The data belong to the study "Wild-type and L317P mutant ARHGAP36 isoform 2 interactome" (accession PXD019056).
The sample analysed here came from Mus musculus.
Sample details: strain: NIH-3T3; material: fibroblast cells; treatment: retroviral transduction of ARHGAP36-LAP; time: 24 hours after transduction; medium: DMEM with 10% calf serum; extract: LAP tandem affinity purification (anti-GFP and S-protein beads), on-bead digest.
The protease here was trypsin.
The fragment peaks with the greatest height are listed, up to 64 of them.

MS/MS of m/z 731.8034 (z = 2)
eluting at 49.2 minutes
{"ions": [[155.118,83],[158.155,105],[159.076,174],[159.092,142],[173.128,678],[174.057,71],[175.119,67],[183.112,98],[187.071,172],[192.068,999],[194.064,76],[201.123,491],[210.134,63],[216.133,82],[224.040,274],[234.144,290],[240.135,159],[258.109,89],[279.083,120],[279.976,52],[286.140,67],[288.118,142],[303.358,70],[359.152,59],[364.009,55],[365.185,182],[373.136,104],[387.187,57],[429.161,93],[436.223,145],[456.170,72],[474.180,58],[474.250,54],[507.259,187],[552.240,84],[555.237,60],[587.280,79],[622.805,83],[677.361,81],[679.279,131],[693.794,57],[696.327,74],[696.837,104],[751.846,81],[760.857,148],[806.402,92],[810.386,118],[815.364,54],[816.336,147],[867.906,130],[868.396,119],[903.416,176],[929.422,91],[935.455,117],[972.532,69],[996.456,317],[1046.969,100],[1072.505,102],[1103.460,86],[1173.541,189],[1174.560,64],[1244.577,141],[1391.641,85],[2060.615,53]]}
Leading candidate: (+42.01)-MWC(+71.04)LHC(+71.04)NSER
Reliability: 90%
Also possible: none
Modifications: acetylation on the N-terminus, propionamide on C3 and propionamide on C6
Calculated mass: 1461.5952 Da
Share of listed intensity explained: 9%
Bonds covered: 6 of 9
From protein: IQ motif and SEC7 domain-containing protein 1 (Iqsec1, Q8R0S2)
Protein positions: 1-10
Species: Mus musculus
Neutral mass: 1461.592 Da
What each peak is:
m/z 159.092: imm(W)
m/z 174.057: b1+
m/z 175.119: y1+
m/z 552.240: y8++
m/z 679.279: y5+
m/z 816.336: y6+
m/z 929.422: y7+
m/z 1103.460: y8+